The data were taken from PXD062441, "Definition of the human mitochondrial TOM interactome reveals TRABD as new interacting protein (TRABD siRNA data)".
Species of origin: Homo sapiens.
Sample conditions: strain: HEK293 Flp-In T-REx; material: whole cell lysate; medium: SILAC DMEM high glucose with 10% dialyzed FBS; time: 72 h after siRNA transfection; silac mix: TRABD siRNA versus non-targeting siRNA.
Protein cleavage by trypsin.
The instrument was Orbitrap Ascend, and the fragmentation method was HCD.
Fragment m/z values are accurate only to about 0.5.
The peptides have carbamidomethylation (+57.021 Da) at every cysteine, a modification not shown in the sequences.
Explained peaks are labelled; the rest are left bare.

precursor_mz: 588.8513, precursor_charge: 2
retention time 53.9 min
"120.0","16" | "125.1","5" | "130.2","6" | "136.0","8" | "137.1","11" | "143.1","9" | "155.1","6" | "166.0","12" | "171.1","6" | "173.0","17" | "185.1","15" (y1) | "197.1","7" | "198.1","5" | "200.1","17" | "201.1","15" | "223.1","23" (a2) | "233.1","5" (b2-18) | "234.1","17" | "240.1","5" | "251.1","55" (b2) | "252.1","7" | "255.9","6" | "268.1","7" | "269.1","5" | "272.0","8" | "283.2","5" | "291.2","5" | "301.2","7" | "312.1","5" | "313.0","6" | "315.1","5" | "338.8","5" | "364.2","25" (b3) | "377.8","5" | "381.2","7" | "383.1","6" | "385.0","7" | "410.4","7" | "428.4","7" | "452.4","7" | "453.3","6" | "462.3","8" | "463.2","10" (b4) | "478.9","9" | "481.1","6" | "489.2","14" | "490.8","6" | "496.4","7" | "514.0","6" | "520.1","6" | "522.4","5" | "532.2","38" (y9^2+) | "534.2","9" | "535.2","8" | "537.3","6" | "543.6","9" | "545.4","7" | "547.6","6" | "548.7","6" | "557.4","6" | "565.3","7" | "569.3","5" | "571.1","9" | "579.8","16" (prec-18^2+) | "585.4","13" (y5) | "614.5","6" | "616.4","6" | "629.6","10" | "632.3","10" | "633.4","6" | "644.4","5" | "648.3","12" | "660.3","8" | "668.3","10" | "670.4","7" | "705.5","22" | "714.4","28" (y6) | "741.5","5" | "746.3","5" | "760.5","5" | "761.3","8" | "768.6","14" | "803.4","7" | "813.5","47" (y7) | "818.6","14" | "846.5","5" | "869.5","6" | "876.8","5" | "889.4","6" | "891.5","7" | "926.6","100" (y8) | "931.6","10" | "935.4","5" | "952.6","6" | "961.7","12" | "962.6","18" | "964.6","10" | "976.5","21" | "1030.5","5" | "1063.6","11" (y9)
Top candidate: LHLVESLLSR(+10), probability 0.99
PTMs: a heavy SILAC label on R10
Formula: C46[13C]6H91N11[15N]4O15
Monoisotopic mass: 1175.6902 Da
Precursor error: -1.8 ppm
Backbone bonds with an ion: 6 of 9
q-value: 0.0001
Protein: Proteasome adapter and scaffold protein ECM29 (ECPAS, Q5VYK3)
Protein positions: 838-847
Taxon: Homo sapiens
Order taken from the database: S6-S9